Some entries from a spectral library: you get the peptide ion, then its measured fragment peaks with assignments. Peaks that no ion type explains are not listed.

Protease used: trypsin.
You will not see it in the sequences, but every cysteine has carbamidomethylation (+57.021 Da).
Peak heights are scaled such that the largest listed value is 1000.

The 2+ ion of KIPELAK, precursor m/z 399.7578
mz 670.4149 intensity 43 y_6
mz 557.3287 intensity 486 y_5
mz 460.2749 intensity 15 y_4
mz 411.2231 intensity 80 int(PELA)
mz 340.1861 intensity 158 int(IPE)
mz 331.2329 intensity 98 y_3
mz 279.1685 intensity 64 y_5 2+
mz 242.1855 intensity 63 b_2
mz 225.1590 intensity 29 b_2-NH3
mz 224.1758 intensity 35 b_2-H2O
mz 218.1488 intensity 63 y_2
mz 214.1915 intensity 16 a_2
mz 200.1392 intensity 39 y_2-H2O
mz 147.1127 intensity 124 y_1
mz 130.0862 intensity 52 y_1-NH3
mz 129.1021 intensity 1000 y_1-H2O
mz 101.1073 intensity 52 a_1
mz 86.0964 intensity 203 immonium L/I
mz 84.0808 intensity 480 immonium K-NH3
mz 70.0652 intensity 242 immonium P
Conf.: very high, 99%

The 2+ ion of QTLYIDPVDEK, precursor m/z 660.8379
mz 1192.5992 intensity 17 y_10
mz 1091.5636 intensity 113 y_9
mz 978.4796 intensity 179 y_8
mz 815.4118 intensity 245 y_7
mz 716.3602 intensity 178 b_6-H2O
mz 702.3305 intensity 265 y_6
mz 684.3174 intensity 35 y_6-H2O
mz 601.3336 intensity 22 b_5-H2O
mz 587.3027 intensity 1000 y_5
mz 569.2908 intensity 40 y_5-H2O
mz 506.2606 intensity 14 b_4
mz 505.2659 intensity 11 int(LYID)
mz 490.2466 intensity 53 y_4
mz 489.2353 intensity 82 b_4-NH3
mz 488.2504 intensity 74 b_4-H2O
mz 441.1985 intensity 109 int(PVDE)
mz 427.1820 intensity 49 int(DPVD)
mz 391.1820 intensity 202 y_3
mz 343.1973 intensity 50 b_3
mz 326.1712 intensity 50 b_3-NH3
mz 325.1868 intensity 153 b_3-H2O
mz 312.1548 intensity 176 int(DPV)
mz 276.1554 intensity 215 y_2
mz 258.1445 intensity 181 y_2-H2O
mz 230.1136 intensity 198 b_2
mz 215.1397 intensity 42 int(TL)
mz 213.0866 intensity 90 b_2-NH3
mz 212.1027 intensity 243 b_2-H2O
mz 202.1183 intensity 101 a_2
mz 197.1285 intensity 40 int(PV)
mz 187.1447 intensity 17 int(TL-CO)
mz 169.1332 intensity 60 int(PV-CO)
mz 147.1126 intensity 115 y_1
mz 136.0756 intensity 937 immonium Y
mz 130.0862 intensity 51 y_1-NH3
mz 129.1020 intensity 122 y_1-H2O
mz 102.0550 intensity 19 immonium E
mz 101.0710 intensity 109 a_1
Conf.: very high, 99%

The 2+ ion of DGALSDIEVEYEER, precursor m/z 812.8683
mz 1381.6464 intensity 104 y_11
mz 1268.5623 intensity 707 y_10
mz 1182.5310 intensity 256 y_9 13C
mz 1181.5356 intensity 223 y_9
mz 1066.5059 intensity 348 y_8
mz 953.4226 intensity 418 y_7
mz 824.3796 intensity 310 y_6
mz 725.3053 intensity 225 y_5
mz 596.2697 intensity 205 y_4
mz 559.2361 intensity 29 b_6
mz 541.2224 intensity 34 b_6-H2O
mz 444.2089 intensity 36 b_5
mz 433.2039 intensity 33 y_3
mz 426.1981 intensity 31 b_5-H2O
mz 357.1760 intensity 162 b_4
mz 339.1672 intensity 81 b_4-H2O
mz 329.1814 intensity 36 a_4
mz 316.1501 intensity 118 int(LSD)
mz 304.1620 intensity 123 y_2
mz 298.1392 intensity 25 int(LSD-H2O)
mz 293.1107 intensity 24 int(EY)
mz 244.0927 intensity 1000 b_3
mz 216.0977 intensity 109 a_3
mz 201.1235 intensity 92 int(LS)
mz 185.1292 intensity 20 int(AL)
mz 175.1191 intensity 188 y_1
mz 173.0559 intensity 454 b_2
mz 157.1329 intensity 26 int(AL-CO)
mz 145.0609 intensity 37 a_2
mz 136.0758 intensity 48 immonium Y
Conf.: very high, 99%

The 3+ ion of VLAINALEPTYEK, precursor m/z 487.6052
mz 766.3635 intensity 72 y_6
mz 748.3484 intensity 179 y_6-H2O
mz 637.3197 intensity 873 y_5
mz 582.3558 intensity 273 b_6
mz 540.2656 intensity 276 y_4
mz 511.3227 intensity 89 b_5
mz 491.2134 intensity 71 int(EPTY)
mz 439.2183 intensity 244 y_3
mz 370.2081 intensity 242 int(AINA)
mz 299.1707 intensity 266 int(AIN)
mz 284.1956 intensity 223 b_3
mz 276.1548 intensity 221 y_2
mz 258.1443 intensity 219 y_2-H2O
mz 213.1593 intensity 254 b_2
mz 185.1646 intensity 439 a_2
mz 147.1127 intensity 430 y_1
mz 136.0756 intensity 1000 immonium Y
mz 130.0861 intensity 298 y_1-NH3
mz 129.1021 intensity 753 y_1-H2O
mz 102.0549 intensity 583 immonium E
Conf.: very high, 99%

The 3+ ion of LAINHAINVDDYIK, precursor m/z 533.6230
mz 1050.5542 intensity 200 y_9
mz 979.5072 intensity 118 y_8
mz 866.4259 intensity 271 y_7
mz 653.3113 intensity 84 y_5
mz 620.3506 intensity 197 b_6
mz 549.3150 intensity 612 b_5
mz 538.2841 intensity 92 y_4
mz 423.2581 intensity 108 y_3
mz 365.1912 intensity 193 int(INH)
mz 260.1971 intensity 223 y_2
mz 185.1282 intensity 258 b_2
mz 157.1335 intensity 800 a_2
mz 147.1126 intensity 553 y_1
mz 136.0757 intensity 1000 immonium Y
mz 130.0863 intensity 437 y_1-NH3
mz 129.1022 intensity 714 y_1-H2O
Conf.: very high, 99%